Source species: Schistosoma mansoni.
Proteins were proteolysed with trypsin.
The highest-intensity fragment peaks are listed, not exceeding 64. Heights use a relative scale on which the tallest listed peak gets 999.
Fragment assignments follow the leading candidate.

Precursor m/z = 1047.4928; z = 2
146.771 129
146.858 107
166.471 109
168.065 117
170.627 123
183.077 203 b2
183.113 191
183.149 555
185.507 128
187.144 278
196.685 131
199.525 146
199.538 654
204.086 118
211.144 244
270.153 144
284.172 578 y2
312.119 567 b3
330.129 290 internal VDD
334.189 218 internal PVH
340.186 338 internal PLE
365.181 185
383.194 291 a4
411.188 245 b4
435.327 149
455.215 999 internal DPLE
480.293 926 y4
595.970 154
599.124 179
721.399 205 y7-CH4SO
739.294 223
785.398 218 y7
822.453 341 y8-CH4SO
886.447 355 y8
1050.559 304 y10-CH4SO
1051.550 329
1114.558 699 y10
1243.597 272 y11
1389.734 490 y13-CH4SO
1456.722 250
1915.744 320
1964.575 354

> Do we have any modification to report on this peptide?
Affirmative: cyclisation to pyroglutamate on the N-terminus and oxidation on M15.

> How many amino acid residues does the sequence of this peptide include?
Peptide length = 19 residues.

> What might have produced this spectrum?
[-17.0265]-QAEVDDPLEDLTTGM[+15.9949]PVHK
Match confidence: 99%
Could also be: none